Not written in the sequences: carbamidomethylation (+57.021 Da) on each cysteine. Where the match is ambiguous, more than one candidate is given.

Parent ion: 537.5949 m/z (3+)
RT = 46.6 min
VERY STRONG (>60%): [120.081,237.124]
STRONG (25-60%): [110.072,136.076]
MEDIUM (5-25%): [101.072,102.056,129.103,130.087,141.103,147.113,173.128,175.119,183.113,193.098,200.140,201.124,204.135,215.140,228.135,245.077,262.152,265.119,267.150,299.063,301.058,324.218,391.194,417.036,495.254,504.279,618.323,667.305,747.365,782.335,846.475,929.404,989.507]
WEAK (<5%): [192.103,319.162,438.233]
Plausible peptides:
1. TYEDIK(gg)ENLESR (99%)
PTMs: a diglycine remnant of ubiquitin on K6; Elemental formula: C67H107N19O27; Calculated mass: 1609.7584 Da; Matched intensity: 49%; Backbone bonds with an ion: 8 of 11; Protein: 3-mercaptopyruvate sulfurtransferase (MPST, P25325); Residues: 165-176; Species: Homo sapiens; Precursor neutral mass: 1609.763 Da; Stretches of unproven order: T1-Y2, E3-I5
Peak annotations: 102.056 is imm(E) | 136.076 is imm(Y) | 175.119 is y1 | 200.140 is int(NL-28) | 228.135 is int(NL) | 237.124 is a2 | 245.077 is int(ED) | 262.152 is y2 | 265.119 is b2 | 391.194 is y3 | 495.254 is y7^2 | 504.279 is y4 | 618.323 is y5 | 747.365 is y6 | 989.507 is y7

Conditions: The sample material stems from Homo sapiens. Recorded for this sample: strain: U2OS; material: cells; treatment: MG132 (proteasome inhibitor); dose: 10 µM; time: 4 h; medium: DMEM with 10% fetal bovine serum; extract: diGly (K-ε-GG) antibody enrichment; fraction: pool P2. The proteins had been digested by trypsin. Instrument and fragmentation method: Q Exactive, HCD.